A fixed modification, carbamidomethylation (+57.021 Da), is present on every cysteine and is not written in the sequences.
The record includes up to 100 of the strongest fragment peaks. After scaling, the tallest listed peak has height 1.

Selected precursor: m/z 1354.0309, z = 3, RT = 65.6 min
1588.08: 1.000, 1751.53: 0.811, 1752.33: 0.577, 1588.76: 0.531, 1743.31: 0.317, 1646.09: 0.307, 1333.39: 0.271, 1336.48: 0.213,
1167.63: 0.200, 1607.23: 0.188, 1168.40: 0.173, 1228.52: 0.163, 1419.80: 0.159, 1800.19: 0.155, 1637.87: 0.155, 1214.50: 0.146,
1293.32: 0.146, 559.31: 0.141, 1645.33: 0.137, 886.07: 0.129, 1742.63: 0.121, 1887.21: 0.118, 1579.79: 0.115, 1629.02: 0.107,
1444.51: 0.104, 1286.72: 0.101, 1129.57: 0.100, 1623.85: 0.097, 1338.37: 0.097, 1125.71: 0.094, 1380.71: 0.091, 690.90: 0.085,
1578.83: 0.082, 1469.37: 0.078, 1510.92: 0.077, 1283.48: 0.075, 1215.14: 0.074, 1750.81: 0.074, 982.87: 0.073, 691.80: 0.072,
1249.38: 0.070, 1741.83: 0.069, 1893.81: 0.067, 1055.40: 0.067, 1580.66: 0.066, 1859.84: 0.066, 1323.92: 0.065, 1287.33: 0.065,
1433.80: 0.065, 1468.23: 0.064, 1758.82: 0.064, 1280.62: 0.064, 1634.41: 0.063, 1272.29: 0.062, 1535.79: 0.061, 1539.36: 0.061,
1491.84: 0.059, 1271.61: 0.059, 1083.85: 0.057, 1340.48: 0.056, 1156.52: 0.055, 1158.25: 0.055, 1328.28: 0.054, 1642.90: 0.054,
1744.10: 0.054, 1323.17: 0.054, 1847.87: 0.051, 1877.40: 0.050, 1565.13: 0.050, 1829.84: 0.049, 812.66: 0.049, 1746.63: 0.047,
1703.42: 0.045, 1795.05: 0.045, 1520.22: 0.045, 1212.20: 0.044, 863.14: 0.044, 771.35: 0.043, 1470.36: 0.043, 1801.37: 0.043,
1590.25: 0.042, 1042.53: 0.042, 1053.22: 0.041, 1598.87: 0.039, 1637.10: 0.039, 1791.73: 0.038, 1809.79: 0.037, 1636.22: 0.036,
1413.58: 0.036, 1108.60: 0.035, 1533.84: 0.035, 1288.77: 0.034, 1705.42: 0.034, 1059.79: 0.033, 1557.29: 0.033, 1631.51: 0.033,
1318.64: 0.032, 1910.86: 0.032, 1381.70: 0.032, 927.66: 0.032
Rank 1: AIMKDPDDHTVCHLLFANQTEKDILLRPELEELR (90%)
Mods: only the fixed ones; Elemental formula: C177H287N49O56S2; Calculated monoisotopic mass: 4059.0558 Da; Matched intensity: 34%; Backbone bonds with an ion: 9 of 33; Precursor neutral mass: 4059.071 Da; Order taken from the database: A1-D5, P6-D7, H9-L14, L15-F16, A17-E21, K22-D23, I24-R27, P28-E32, L33-R34
Interpreted peaks: {"y26++": 1588.08, "y29++": 1751.53, "b27++": 1588.76, "y30-H2O++": 1800.19, "y20++": 1214.50, "b5+": 559.31, "y27++": 1645.33, "y29-H2O++": 1742.63, "b32++": 1887.21, "y13+": 1623.85, "y11+": 1380.71, "y11++": 690.90, "y26-H2O++": 1578.83, "b16+": 1893.81, "y11+ isotope": 1381.70}

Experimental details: The sample was sourced from Homo sapiens. Conditions of this sample: material: cultured cells; health: colorectal cancer; mixed cell lines: SW480 (non-metastatic) and SW620 (metastatic). Protease used: trypsin. These spectra were measured on LTQ Orbitrap Velos. Low-resolution MS/MS; allow 0.5 m/z on fragment masses.